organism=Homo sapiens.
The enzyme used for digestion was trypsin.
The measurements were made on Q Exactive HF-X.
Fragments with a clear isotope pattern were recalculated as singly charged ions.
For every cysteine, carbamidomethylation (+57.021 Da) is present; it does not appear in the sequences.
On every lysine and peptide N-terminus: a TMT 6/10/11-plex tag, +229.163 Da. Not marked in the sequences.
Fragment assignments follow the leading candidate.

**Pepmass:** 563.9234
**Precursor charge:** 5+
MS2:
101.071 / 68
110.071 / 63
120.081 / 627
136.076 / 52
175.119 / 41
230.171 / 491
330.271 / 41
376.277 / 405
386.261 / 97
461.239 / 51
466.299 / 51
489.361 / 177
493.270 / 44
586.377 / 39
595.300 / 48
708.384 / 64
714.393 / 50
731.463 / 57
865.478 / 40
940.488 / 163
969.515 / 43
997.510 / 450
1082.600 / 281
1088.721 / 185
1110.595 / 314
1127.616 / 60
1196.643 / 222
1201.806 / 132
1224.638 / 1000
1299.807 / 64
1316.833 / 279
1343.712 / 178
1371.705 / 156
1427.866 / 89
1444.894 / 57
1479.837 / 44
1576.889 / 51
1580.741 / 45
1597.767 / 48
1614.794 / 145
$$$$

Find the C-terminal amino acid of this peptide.
K, that is, lysine.

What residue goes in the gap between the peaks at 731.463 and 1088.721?
The two peaks differ by 357.258; this matches lysine (K) with a TMT 6/10/11-plex tag, residue mass 357.258.

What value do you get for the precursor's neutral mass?
Take the m/z, subtract 1.00728, multiply what remains by 5, and you get 2814.581 Da.

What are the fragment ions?
m/z 376.277: y(1) +K
m/z 489.361: y(2) +L
m/z 731.463: y(4) +NQ
m/z 1088.721: y(5) +K
m/z 1201.806: y(6) +L
m/z 1316.833: y(7) +D
m/z 1444.894: y(8) +Q
m/z 461.239: b(2) +AC
m/z 714.393: b(4) +PR
m/z 940.488: b(6) +PE
m/z 997.510: b(7) +G
m/z 1110.595: b(8) +L
m/z 1224.638: b(9) +N
m/z 1371.705: b(10) +F
m/z 1614.794: b(12) +QD
m/z 1299.807: y(7)-NH3
m/z 1427.866: y(8)-NH3
m/z 1597.767: b(12)-NH3
m/z 969.515: a(7)
m/z 1082.600: a(8)
m/z 1196.643: a(9)
m/z 1343.712: a(10)
m/z 586.377: DLK internal
m/z 101.071: Imm-Q
m/z 120.081: Imm-F
m/z 230.171: cleaved tag

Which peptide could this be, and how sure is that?
ACPRPEGLNFQDLKNQLK
P(correct): 99%

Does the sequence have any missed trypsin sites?
Yes: after K14 (1 in all).

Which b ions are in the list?
b2, b4, b6, b7, b8, b9, b10 and b12.